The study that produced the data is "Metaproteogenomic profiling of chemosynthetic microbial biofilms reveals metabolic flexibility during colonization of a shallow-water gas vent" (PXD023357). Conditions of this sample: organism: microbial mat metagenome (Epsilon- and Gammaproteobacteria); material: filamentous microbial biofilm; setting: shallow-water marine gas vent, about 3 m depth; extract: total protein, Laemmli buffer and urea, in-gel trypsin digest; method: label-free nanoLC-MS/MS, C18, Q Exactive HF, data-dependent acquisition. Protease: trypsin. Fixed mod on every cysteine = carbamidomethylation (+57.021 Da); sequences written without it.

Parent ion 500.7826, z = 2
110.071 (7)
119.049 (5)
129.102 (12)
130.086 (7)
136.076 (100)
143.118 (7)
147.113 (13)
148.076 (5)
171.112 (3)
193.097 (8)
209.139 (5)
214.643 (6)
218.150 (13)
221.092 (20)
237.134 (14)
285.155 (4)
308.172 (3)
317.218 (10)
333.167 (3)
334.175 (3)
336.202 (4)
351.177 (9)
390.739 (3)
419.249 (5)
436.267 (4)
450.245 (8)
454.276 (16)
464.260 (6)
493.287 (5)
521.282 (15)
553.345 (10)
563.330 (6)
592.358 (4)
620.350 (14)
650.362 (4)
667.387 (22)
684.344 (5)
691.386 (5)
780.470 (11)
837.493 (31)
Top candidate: YGLNVHVAK
Certainty: secure
Chemical formula: C46H73N13O12 | Calculated mass: 999.5502 Da | Mass error: +0.5 ppm | Matched intensity: 84% | Backbone bonds with an ion: 8 of 8 | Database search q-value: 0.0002
Ion assignments:
110.071 (7) = imm(H)
119.049 (5) = unassigned
129.102 (12) = y1-H2O
130.086 (7) = y1-NH3
136.076 (100) = imm(Y)
143.118 (7) = GL-CO internal
147.113 (13) = y1
148.076 (5) = unassigned
171.112 (3) = GL internal
193.097 (8) = a2
209.139 (5) = VH-CO internal
214.643 (6) = unassigned
218.150 (13) = y2
221.092 (20) = b2
237.134 (14) = VH internal
285.155 (4) = GLN internal
308.172 (3) = HVA internal
317.218 (10) = y3
333.167 (3) = unassigned
334.175 (3) = b3
336.202 (4) = VHV internal
351.177 (9) = NVH internal
390.739 (3) = y7^2+
419.249 (5) = y8^2+
436.267 (4) = y4-H2O
450.245 (8) = NVHV internal
454.276 (16) = y4
464.260 (6) = LNVH internal
493.287 (5) = unassigned
521.282 (15) = unassigned
553.345 (10) = y5
563.330 (6) = unassigned
592.358 (4) = unassigned
620.350 (14) = unassigned
650.362 (4) = y6-NH3
667.387 (22) = y6
684.344 (5) = b6
691.386 (5) = unassigned
780.470 (11) = y7
837.493 (31) = y8